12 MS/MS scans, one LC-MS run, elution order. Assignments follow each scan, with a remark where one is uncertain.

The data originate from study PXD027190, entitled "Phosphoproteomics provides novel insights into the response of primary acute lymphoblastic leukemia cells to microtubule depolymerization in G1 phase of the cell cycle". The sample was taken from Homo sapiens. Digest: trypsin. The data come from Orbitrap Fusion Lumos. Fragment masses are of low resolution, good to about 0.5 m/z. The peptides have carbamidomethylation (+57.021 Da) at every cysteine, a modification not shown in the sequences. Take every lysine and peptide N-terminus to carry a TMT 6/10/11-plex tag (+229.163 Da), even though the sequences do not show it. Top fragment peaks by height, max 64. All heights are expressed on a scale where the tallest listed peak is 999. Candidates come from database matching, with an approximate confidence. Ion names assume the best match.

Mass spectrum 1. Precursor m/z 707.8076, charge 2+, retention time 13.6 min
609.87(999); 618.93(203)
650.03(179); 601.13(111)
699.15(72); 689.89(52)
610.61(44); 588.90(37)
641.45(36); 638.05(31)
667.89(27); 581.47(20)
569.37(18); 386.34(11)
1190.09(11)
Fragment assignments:
b1 +R 386.34
b3-H3PO4 569.37
b3-NH3 or y6-H3PO4 650.03
Likeliest peptide: RNS(ph)S(ph)FSTAR (confidence 55%); else RNS(ph)SFS(ph)TAR (confidence 20%); else RNS(ph)SFST(ph)AR (confidence 5%); else RNSS(ph)FS(ph)TAR (confidence 5%)
The fragments leave the site open.
Protein: SH3 and PX domain-containing protein 2A (SH3PXD2A, Q5TCZ1) | Protein positions: 1014-1022 | Species: Homo sapiens

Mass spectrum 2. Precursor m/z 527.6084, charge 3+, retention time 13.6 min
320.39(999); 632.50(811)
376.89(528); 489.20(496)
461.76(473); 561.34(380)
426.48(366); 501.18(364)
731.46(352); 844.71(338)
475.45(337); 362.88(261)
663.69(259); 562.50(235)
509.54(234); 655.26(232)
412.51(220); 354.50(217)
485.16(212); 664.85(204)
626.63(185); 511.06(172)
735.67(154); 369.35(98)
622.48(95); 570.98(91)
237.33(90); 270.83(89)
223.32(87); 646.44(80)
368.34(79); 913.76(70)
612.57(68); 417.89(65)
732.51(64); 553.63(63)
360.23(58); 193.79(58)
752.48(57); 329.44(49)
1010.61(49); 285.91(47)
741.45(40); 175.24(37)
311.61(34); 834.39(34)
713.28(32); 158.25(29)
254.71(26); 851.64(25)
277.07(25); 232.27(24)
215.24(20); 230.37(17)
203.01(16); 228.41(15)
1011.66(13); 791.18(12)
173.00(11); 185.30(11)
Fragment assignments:
y1 +R 175.24
y2 +G 232.27
y3 +Q 360.23
y5 +SN 561.34
y6 +A 632.50
y7 +V 731.46
y8 +I 844.71
b1 2+ +R 193.79
b2 2+ +S 237.33
b3 2+ +P 285.91
b4 2+ +S(ph) 369.35
b6 2+ +IV 475.45
b7 2+ +A 511.06
y1-NH3 158.25
y2-NH3 215.24
y10-H3PO4 1010.61
b4-H3PO4 2+ 320.39
b5-H3PO4 752.48
b5-H3PO4 2+ 376.89
b6-H3PO4 851.64
b6-H3PO4 2+ 426.48
b7-H3PO4 2+ 461.76
b10-H3PO4 2+ 626.63
b11-H3PO4 2+ 655.26
y7 isotope 732.51
Likeliest peptide: RSPS(ph)IVASNQGR (confidence 60%); else RS(ph)PSIVASNQGR (confidence 40%)
The fragments leave the site open.
Protein: Actin filament-associated protein 1-like 1 (AFAP1L1, Q8TED9) | Protein positions: 744-755 | Species: Homo sapiens

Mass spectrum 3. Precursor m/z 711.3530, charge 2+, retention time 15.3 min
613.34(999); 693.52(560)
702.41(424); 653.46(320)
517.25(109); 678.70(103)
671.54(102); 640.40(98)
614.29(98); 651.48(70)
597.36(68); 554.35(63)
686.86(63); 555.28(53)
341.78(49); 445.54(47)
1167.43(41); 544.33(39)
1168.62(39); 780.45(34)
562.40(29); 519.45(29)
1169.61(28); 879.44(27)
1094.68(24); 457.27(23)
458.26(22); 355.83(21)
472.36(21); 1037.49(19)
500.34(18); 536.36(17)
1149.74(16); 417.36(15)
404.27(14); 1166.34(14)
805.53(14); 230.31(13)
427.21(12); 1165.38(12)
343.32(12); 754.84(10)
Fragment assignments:
y5 517.25
b4 544.33
y6-NH3 597.36
y9-H3PO4 879.44
y11-H3PO4 1037.49
y11-H3PO4 2+ 519.45
b5-H3PO4 613.34
b11-H3PO4 1149.74
parent-H2O 2+ 702.41
Likeliest peptide: GGTVS(ph)PPPGTSR (confidence 99%)
Modified residues: phosphorylation on S5 | Protein: Mitogen-activated protein kinase kinase kinase 11 (MAP3K11, Q16584) | Protein positions: 736-747 | Species: Homo sapiens

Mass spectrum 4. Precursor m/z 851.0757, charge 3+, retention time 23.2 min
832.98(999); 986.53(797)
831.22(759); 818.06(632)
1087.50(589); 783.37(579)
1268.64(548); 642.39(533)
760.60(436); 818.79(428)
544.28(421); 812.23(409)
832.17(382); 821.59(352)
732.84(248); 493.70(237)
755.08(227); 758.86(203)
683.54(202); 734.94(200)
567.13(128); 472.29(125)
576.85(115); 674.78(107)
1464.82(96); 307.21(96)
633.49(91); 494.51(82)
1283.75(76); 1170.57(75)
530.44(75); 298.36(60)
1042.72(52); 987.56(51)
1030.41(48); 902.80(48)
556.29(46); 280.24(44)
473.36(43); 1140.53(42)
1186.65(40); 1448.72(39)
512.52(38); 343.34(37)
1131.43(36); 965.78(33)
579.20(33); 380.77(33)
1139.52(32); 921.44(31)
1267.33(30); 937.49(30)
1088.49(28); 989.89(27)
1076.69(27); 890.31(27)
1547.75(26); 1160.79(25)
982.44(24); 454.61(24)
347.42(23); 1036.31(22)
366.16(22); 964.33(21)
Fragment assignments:
y3 +ATR 347.42
y7 760.60
y7 2+ 380.77
y9 +PE 986.53
y9 2+ 493.70
y10 +T 1087.50
y10 2+ 544.28
y11 +V 1186.65
y12 +P 1283.75
y12 2+ 642.39
b1 +L 343.34
b2 +E 472.29
b8 1140.53
b9 +Q 1268.64
b10 2+ +P 683.54
b11 +V 1464.82
b11 2+ 732.84
b12 2+ +T 783.37
y12-H2O 2+ 633.49
y14-H2O 2+ 755.08
b8-H3PO4 1042.72
b9-H3PO4 1170.57
b12-H2O 1547.75
b10-H2O 2+ or b10-NH3 2+ 674.78
parent-H3PO4 3+ 818.79
b2 isotope 473.36
y9 isotope 987.56
y10 isotope 1088.49
Likeliest peptide: LEPSTS(ph)TDQPVTPEPTSQATR (confidence 35%); else LEPS(ph)TSTDQPVTPEPTSQATR (confidence 35%); else LEPST(ph)STDQPVTPEPTSQATR (confidence 10%); else LEPSTST(ph)DQPVTPEPTSQATR (confidence 5%)
The fragments leave the site open.
Protein: Mediator of DNA damage checkpoint protein 1 (MDC1, Q14676) | Protein positions: 1414-1434 | Species: Homo sapiens

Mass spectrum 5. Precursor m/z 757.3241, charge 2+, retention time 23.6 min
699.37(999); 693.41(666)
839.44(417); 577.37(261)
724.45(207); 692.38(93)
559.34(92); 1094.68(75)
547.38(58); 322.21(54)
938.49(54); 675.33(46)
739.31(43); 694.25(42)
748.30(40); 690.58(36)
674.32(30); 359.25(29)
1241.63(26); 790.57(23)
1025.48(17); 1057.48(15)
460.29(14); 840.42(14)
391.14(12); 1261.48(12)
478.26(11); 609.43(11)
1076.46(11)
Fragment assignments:
y2 +FR 322.21
y5 +VSS(ph) 675.33
b1 +E 359.25
b3 +SY 609.43
b4 +D 724.45
b5 +D 839.44
b6 +V 938.49
b7 +S 1025.48
y4-H3PO4 478.26
y4-NH3 559.34
y5-H3PO4 577.37
y6-H3PO4 692.38
y9-H3PO4 1057.48
b8-H3PO4 1094.68
b9-H3PO4 1241.63
parent-H2O 2+ 748.30
b5 isotope 840.42
Likeliest peptide: ESYDDVSS(ph)FR (confidence 98%)
Modified residues: phosphorylation on S8 | Protein: Probable rRNA-processing protein EBP2 (EBNA1BP2, Q99848) | Protein positions: 263-272 | Species: Homo sapiens

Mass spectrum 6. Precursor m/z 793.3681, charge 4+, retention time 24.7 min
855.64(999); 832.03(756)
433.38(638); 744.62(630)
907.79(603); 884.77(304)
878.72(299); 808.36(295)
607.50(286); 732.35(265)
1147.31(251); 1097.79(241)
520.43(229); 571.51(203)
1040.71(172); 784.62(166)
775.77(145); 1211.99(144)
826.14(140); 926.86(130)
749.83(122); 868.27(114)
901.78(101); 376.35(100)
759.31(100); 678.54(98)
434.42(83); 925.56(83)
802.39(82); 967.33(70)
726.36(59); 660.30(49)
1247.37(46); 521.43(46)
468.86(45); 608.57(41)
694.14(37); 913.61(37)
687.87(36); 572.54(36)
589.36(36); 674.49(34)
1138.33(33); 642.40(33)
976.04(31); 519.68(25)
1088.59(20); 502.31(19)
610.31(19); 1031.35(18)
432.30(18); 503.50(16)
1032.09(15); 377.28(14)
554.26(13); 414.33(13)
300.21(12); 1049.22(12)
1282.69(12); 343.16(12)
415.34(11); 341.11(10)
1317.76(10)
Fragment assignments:
y1 +K 376.35
y2 +G 433.38
y3 +S 520.43
y4 +S 607.50
y5 +A 678.54
y7 +EA 878.72
b4 2+ 468.86
b10 2+ 868.27
b11 2+ +D 925.56
b12 2+ +T 976.04
b13 2+ +E 1040.71
b14 2+ +N 1097.79
b15 2+ +V 1147.31
b16 2+ +E 1211.99
b17 2+ +A 1247.37
y4-H2O 589.36
b14-H2O 2+ 1088.59
b15-H2O 2+ 1138.33
y1 isotope 377.28
y2 isotope 434.42
y3 isotope 521.43
y4 isotope 608.57
Likeliest peptide: SKFDS(ph)DEEEEDTENVEAASSGK (confidence 70%); else S(ph)KFDSDEEEEDTENVEAASSGK (confidence 15%); else SKFDSDEEEEDT(ph)ENVEAASSGK (confidence 10%)
The fragments leave the site open.
Protein: Arginine/serine-rich protein PNISR (PNISR, Q8TF01) | Protein positions: 286-307 | Species: Homo sapiens

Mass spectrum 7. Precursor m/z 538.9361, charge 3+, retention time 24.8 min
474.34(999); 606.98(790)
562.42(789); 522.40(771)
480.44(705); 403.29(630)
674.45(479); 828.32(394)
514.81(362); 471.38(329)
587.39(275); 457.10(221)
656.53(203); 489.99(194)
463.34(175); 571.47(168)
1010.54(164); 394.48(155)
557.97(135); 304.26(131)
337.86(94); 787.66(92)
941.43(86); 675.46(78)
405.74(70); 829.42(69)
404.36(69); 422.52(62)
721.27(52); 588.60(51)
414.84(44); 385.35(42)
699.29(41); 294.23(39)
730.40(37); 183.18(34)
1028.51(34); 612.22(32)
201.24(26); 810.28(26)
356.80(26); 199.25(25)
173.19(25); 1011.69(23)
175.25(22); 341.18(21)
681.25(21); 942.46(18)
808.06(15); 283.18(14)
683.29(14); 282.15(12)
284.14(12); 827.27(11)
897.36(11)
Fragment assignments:
y1 +R 175.25
y2 +E 304.26
y3 +V 403.29
y4 +A 474.34
y5 +L 587.39
y5 2+ 294.23
y6 +S 674.45
y6 2+ 337.86
y7 +I 787.66
y7 2+ 394.48
b3 +QS(ph)S 612.22
b4 +S 699.29
b5 +E 828.32
b6 +I 941.43
b6 2+ 471.38
b7 +S 1028.51
b7 2+ 514.81
b8 2+ +L 571.47
b9 2+ +A 606.98
b10 2+ +V 656.53
b4-H2O 681.25
b5-H3PO4 730.40
b5-H2O 810.28
b6-H3PO4 2+ 422.52
b7-H2O 1010.54
b8-H3PO4 2+ 522.40
b8-H2O 2+ 562.42
b9-H3PO4 2+ 557.97
y3 isotope 404.36
y6 isotope 675.46
b5 isotope 829.42
b6 isotope 942.46
b7-H2O isotope 1011.69
Likeliest peptide: QS(ph)SSEISLAVER (confidence 75%); else QSS(ph)SEISLAVER (confidence 25%)
The fragments leave the site open.
Protein: Protein PRRC2A (PRRC2A, P48634) | Protein positions: 455-466 | Species: Homo sapiens

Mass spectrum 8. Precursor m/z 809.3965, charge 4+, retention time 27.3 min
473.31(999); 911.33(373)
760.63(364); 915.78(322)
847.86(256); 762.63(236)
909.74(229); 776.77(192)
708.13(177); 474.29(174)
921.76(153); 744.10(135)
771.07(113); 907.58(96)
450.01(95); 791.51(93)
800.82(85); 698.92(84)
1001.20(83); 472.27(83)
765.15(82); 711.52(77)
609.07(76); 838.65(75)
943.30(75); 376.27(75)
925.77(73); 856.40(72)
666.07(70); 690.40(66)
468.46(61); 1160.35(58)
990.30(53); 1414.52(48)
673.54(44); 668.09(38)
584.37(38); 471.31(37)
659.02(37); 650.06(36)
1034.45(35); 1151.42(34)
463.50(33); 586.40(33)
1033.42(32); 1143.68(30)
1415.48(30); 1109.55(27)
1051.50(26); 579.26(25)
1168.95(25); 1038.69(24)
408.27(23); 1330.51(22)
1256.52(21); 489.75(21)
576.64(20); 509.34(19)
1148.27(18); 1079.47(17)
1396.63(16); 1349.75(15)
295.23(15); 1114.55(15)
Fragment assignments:
y1 +K 376.27
y2 +P 473.31
y3 +L 586.40
y4 +S 673.54
y6 2+ +PQ 450.01
y9 2+ +GCT 609.07
y10 2+ +Y 690.40
y12 2+ +GS 762.63
y15 2+ +PTV 911.33
y17 2+ +GT 990.30
b7 943.30
b10 +PSE 1256.52
b12 +GT 1414.52
b19 2+ 1038.69
b3-H3PO4 471.31
b4-H3PO4 584.37
b18-H2O 2+ 1001.20
b15-H2O 2+ or b15-NH3 2+ 847.86
y2 isotope 474.29
b12 isotope 1415.48
Likeliest peptide: TAS(ph)ISSSPSEGTPTVGSYGCTPQSLPK (confidence 40%); else TASISSS(ph)PSEGTPTVGSYGCTPQSLPK (confidence 35%); else TASIS(ph)SSPSEGTPTVGSYGCTPQSLPK (confidence 15%); else T(ph)ASISSSPSEGTPTVGSYGCTPQSLPK (confidence 5%)
The fragments leave the site open.
Protein: La-related protein 1 (LARP1, Q6PKG0) | Protein positions: 845-871 | Species: Homo sapiens

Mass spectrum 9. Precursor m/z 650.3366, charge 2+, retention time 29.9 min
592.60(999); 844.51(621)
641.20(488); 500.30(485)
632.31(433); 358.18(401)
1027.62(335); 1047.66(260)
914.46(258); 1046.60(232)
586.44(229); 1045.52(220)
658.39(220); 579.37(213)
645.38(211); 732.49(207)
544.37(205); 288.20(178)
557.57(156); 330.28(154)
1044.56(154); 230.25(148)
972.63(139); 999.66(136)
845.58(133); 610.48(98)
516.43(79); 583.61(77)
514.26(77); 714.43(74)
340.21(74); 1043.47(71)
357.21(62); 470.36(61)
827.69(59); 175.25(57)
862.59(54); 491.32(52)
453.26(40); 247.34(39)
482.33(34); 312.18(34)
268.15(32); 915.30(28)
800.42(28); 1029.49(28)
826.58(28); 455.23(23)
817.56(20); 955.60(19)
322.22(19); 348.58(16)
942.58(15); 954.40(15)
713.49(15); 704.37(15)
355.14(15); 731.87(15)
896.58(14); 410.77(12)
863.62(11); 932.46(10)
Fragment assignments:
y1 +R 175.25
y2 +L 288.20
y3 +S(ph) 455.23
b1 +Q 358.18
b2 +W 544.37
b3 +T 645.38
b4 +S 732.49
y3-H3PO4 357.21
y4-H3PO4 470.36
y5-H3PO4 557.57
y6-H3PO4 658.39
y7-H3PO4 844.51
b4-H2O 714.43
b5-H2O 827.69
b6-H3PO4 914.46
b7-H3PO4 1027.62
a1 330.28
a2 516.43
a5 817.56
parent-H2O 2+ 641.20
b6-H3PO4 isotope 915.30
Likeliest peptide: QWTSLS(ph)LR (confidence 99%)
Modified residues: phosphorylation on S6 | Protein: LIM domain and actin-binding protein 1 (LIMA1, Q9UHB6) | Protein positions: 10-17 | Species: Homo sapiens

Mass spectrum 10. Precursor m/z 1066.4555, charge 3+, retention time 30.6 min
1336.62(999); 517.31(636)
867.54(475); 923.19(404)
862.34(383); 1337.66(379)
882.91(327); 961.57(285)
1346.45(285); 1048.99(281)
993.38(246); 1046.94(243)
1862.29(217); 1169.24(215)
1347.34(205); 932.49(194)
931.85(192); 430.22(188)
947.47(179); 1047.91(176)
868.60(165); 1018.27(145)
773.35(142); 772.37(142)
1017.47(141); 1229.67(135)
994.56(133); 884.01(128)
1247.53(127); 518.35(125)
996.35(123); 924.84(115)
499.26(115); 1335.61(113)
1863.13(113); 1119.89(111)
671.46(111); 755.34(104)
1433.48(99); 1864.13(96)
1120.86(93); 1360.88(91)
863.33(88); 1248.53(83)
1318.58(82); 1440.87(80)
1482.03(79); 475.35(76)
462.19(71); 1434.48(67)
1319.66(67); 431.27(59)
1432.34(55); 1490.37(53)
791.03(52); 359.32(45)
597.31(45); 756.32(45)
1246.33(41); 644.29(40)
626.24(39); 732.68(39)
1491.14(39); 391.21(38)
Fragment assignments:
y4 391.21
y5 +A 462.19
y13 1335.61
b1 +E 359.32
b2 +A 430.22
b3 +S 517.31
b5 +PG 671.46
b20 2+ 1169.24
b27 2+ 1490.37
y13-NH3 1318.58
b3-H2O 499.26
b4-NH3 597.31
b9-H3PO4 993.38
b16-H3PO4 2+ 882.91
b16-H2O 2+ 923.19
b7 or b15 2+ 867.54
b16 2+ or b17-H3PO4 2+ 931.85
b19 2+ or b20-H3PO4 2+ 1119.89
b2 isotope 431.27
b3 isotope 518.35
b9-H3PO4 isotope 994.56
Likeliest peptide: EASPGPVGS(ph)PDEEDGEPDYVNGEVAATEA (confidence 85%)
Modified residues: phosphorylation on S9 | Protein: Linker for activation of T-cells family member 2 (LAT2, Q9GZY6) | Protein positions: 215-243 | Species: Homo sapiens

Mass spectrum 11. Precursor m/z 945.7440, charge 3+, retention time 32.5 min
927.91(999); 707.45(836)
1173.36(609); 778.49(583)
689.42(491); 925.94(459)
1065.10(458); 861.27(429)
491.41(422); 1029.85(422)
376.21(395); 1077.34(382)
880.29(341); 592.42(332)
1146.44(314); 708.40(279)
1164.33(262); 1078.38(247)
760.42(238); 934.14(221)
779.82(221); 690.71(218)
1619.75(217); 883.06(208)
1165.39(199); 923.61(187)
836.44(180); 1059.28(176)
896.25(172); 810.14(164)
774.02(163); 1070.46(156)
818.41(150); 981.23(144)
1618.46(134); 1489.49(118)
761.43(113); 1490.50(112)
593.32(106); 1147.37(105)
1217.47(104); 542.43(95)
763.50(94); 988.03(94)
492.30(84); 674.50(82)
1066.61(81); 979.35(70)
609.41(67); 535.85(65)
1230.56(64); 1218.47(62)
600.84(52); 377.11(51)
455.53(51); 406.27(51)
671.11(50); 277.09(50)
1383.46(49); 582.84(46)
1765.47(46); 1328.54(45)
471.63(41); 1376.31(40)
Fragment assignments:
y1 +K 376.21
y2 +D 491.41
y3 +T 592.42
y4 +D 707.45
y5 +A 778.49
y6 2+ +Y 471.63
y7 +E 1070.46
y7 2+ 535.85
y8 +F 1217.47
y8 2+ 609.41
y12 2+ 836.44
y13 2+ +S 880.29
y15 2+ +SE 988.03
b5 861.27
b7 +SE 1077.34
b8 +S 1164.33
b8 2+ 582.84
b10 +PD 1376.31
b11 +L 1489.49
b12 +E 1618.46
b12 2+ 810.14
b13 +F 1765.47
b15 2+ +EY 1029.85
b16 2+ +A 1065.10
b18 2+ +DT 1173.36
b19 2+ +D 1230.56
y5-H2O 760.42
y6-H2O 923.61
y9-H2O 1328.54
b7-H2O 1059.28
b8-H2O 1146.44
y1 isotope 377.11
y2 isotope 492.30
y3 isotope 593.32
y4 isotope 708.40
y5-H2O isotope 761.43
b7 isotope 1078.38
b8-H2O isotope 1147.37
b8 isotope 1165.39
y8 isotope 1218.47
b11 isotope 1490.50
Likeliest peptide: DSEGY(ph)SESPDLEFEYADTDK (confidence 75%); else DS(ph)EGYSESPDLEFEYADTDK (confidence 20%)
The fragments leave the site open.
Protein: Striatin-interacting protein 1 (STRIP1, Q5VSL9) | Protein positions: 58-77 | Species: Homo sapiens

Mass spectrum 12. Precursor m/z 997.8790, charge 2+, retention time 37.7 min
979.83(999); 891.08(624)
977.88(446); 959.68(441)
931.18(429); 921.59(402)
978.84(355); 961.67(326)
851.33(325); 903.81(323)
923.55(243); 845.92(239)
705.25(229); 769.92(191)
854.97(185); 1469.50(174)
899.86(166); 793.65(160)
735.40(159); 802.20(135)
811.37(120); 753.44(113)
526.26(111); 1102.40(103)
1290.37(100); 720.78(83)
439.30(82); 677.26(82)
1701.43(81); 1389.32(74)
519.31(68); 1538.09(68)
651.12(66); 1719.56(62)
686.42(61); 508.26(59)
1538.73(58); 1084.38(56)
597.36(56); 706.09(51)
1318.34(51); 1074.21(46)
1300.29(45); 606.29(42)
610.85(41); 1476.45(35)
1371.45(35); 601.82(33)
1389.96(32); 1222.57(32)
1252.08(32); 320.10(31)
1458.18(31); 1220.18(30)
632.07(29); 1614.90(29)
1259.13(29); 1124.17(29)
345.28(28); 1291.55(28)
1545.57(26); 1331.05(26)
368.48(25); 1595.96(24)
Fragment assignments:
y4 439.30
y5 +S 526.26
y6 +A 597.36
y11 1290.37
y12 +W 1476.45
b1 +D 345.28
b3 +SS 519.31
b4 +W 705.25
b7 +S(ph)ET 1102.40
b10 +S(ph)EA 1469.50
b12 +SY 1719.56
y5-H2O 508.26
y13-H2O 1545.57
b7-H2O 1084.38
b10-H3PO4 1371.45
b12-H2O 1701.43
a4 677.26
b4 isotope 706.09
y11 isotope 1291.55
Likeliest peptide: DSSWS(ph)ETS(ph)EASYSGL (confidence 40%); else DSSWSET(ph)S(ph)EASYSGL (confidence 30%); else DSSWS(ph)ET(ph)SEASYSGL (confidence 5%)
The fragments leave the site open.